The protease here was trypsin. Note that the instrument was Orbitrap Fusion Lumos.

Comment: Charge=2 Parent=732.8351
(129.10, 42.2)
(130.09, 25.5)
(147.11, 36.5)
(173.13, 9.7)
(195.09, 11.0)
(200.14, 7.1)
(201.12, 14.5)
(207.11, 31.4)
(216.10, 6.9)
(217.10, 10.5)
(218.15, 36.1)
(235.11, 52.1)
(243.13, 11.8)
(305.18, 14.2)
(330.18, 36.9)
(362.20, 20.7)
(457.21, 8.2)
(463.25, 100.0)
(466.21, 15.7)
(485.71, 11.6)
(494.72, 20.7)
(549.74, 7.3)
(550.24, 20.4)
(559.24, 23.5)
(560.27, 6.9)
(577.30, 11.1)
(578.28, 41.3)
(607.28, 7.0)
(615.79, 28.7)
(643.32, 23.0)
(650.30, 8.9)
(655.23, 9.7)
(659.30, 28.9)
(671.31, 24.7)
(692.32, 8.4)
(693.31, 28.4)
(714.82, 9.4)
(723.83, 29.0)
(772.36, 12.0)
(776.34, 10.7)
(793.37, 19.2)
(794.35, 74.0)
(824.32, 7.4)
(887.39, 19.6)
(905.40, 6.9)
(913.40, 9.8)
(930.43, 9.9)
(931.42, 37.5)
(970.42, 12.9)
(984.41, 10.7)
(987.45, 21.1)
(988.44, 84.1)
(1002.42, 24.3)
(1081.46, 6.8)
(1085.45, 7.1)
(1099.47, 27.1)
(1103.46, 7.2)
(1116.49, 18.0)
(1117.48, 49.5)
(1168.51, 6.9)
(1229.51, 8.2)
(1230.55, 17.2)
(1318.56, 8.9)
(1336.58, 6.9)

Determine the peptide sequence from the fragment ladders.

For precursor m/z 732.8351 and charge 2+: neutral mass 1463.656 Da.

Stepping through the y ions from the C-terminus, beginning from water plus a proton (19.018):
y1 147.11: +128.09 = K
y2 218.15: +71.04 = A
y3 305.18: +87.03 = S
y4 362.20: +57.02 = G
y5 463.25: +101.05 = T
y6 578.28: +115.03 = maybe D
y7 693.31: +115.03 = D
y8 794.35: +101.04 = T
y9 931.42: +137.07 = H
y10 988.44: +57.02 = G
y11 1117.48: +129.04 = E
y12 1230.55: +113.07 = L/I
Beyond the last y ion, up to the whole peptide (MH+): 234.11 = a gap (could be A + Y, or F + S, or H + P, in either order)

For the b series, read from the N-terminus and start from a proton (1.007):
b2 235.11: +234.10 = a gap (could be A + Y, or F + S, or H + P, in either order)
b(n) 671.31: +436.20 = a stretch that the mass alone does not identify
b(n) 772.36: +101.05 = T
b(n) 887.39: +115.03 = D
b(n) 1002.42: +115.03 = maybe D
b(n) 1103.46: +101.04 = T
b(n) 1318.56: +215.10 = a gap (could be N + T, or Q + S, in either order)
Whole peptide (MH+, less water) minus the last b ion: 128.09 = K

Partial sequence: [234.10 Da]LEGHTD[115.03 Da]TGSAK. Read L as L or I.

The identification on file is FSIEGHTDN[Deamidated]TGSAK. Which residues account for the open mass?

The gap of 234.10 is FS, calculated 234.100.
The gap of 115.03 is N[Deamidated], calculated 115.027.
The whole peptide comes to 1463.653 Da, against 1463.656 measured.

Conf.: 0.99
Fragment ions:
- 129.10: y1-H2O
- 130.09: y1-NH3
- 147.11: y1
- 195.09: int(GH)
- 200.14: y2-H2O
- 201.12: y2-NH3
- 207.11: a2
- 216.10: int(GSA)
- 217.10: b2-H2O
- 218.15: y2
- 235.11: b2
- 243.13: int(IE)
- 305.18: y3
- 330.18: b3-H2O
- 362.20: y4
- 457.21: y9-H2O^2
- 463.25: y5
- 466.21: y9^2
- 485.71: y10-H2O^2
- 494.72: y10^2
- 550.24: y11-H2O^2
- 559.24: y11^2
- 560.27: y6-H2O
- 578.28: y6
- 615.79: y12^2
- 643.32: a6
- 650.30: y13-H2O^2
- 659.30: y13^2
- 671.31: b6
- 693.31: y7
- 723.83: p-H2O^2
- 772.36: b7
- 776.34: y8-H2O
- 794.35: y8
- 887.39: b8
- 913.40: y9-H2O
- 931.42: y9
- 970.42: y10-H2O
- 984.41: b9-H2O
- 988.44: y10
- 1002.42: b9
- 1085.45: b10-H2O
- 1099.47: y11-H2O
- 1103.46: b10
- 1117.48: y11
- 1229.51: b12-H2O
- 1230.55: y12
- 1318.56: b13